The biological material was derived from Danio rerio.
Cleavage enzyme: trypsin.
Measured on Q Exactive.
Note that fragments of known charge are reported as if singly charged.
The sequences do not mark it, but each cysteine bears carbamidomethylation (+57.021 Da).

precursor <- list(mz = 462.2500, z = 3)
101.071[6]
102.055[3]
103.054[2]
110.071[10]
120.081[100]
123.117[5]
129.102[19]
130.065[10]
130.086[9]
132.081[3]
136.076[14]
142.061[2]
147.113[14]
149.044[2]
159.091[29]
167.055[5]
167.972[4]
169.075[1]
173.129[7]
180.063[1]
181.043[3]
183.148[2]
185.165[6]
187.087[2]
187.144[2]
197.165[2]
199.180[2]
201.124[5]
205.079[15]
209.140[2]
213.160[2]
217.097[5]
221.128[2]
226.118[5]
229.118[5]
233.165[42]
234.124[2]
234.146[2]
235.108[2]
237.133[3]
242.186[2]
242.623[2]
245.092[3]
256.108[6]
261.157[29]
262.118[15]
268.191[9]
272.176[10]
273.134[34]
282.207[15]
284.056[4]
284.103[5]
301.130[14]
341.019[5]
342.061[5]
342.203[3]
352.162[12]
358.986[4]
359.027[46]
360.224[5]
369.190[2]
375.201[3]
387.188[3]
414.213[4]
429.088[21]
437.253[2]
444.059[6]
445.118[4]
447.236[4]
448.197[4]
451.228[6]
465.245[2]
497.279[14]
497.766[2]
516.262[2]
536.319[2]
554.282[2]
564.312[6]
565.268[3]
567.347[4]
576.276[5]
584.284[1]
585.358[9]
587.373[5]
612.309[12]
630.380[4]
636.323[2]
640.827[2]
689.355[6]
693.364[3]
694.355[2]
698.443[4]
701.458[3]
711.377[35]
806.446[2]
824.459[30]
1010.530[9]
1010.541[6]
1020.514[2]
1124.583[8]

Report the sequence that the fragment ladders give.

From precursor m/z 462.2500 and charge 3+, the neutral mass comes to 1383.728 Da.

y ions in order from the C-terminus, measured from water plus a proton (19.018):
y1 147.113: +128.095 = K
y3 360.224: +213.111 = a gap (could be G + R, or N + V, in either order)
y4 497.279: +137.055 = H
y5 612.309: +115.030 = D
y6 711.377: +99.068 = V
y7 824.459: +113.082 = L/I
y8 1010.541: +186.082 = W
From the last y ion up to MH+: 374.19 = a gap, not read here

b ions in order from the N-terminus, measured from a proton (1.007):
b2 261.157: +260.150 = a gap (could be F + L/I, in either order)
b3 375.201: +114.044 = N
b? 1124.583: +749.382 = a gap, not read here
Delta (MH+ - H2O - last b): 242.14 = a gap (could be E + L/I, or K + N, in either order)

Across the two ladders, b 1124.583 to the complement of y 360.224: 99.06 = V
Across the two ladders, b 1124.583 to the complement of y 147.113: 114.05 = N

These steps get as far as {260.150}NWLVDHVNK, leaving the gaps open. Leu and Ile weigh the same, so both are written L.

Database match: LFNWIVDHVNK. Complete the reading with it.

LF weighs 260.152, for the gap of 260.150.
Peptide mass: 1383.730 Da (calculated).

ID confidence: almost certain
Explained peaks: y1 at 147.113, y3 at 360.224, y4 at 497.279, y5 at 612.309, y6 at 711.377, y7 at 824.459, y8 at 1010.541, y10^2+ at 636.323, b2 at 261.157, b3 at 375.201, b9 at 1124.583, y1-H2O at 129.102, y1-NH3 at 130.086, y6-H2O at 693.364, y6-NH3 at 694.355, y7-H2O at 806.446, b9-NH3^2+ at 554.282, a2 at 233.165, IV-CO internal at 185.165, HV-CO internal at 209.140, IV internal at 213.160, FN-CO internal at 234.124, HV internal at 237.133, FN internal at 262.118, NW-CO internal at 273.134, NW internal at 301.130, VDH internal at 352.162, NWI internal at 414.213, FNW internal at 448.197, VDHV internal at 451.228, IVDH internal at 465.245, imm. H at 110.071, imm. F at 120.081, imm. W at 159.091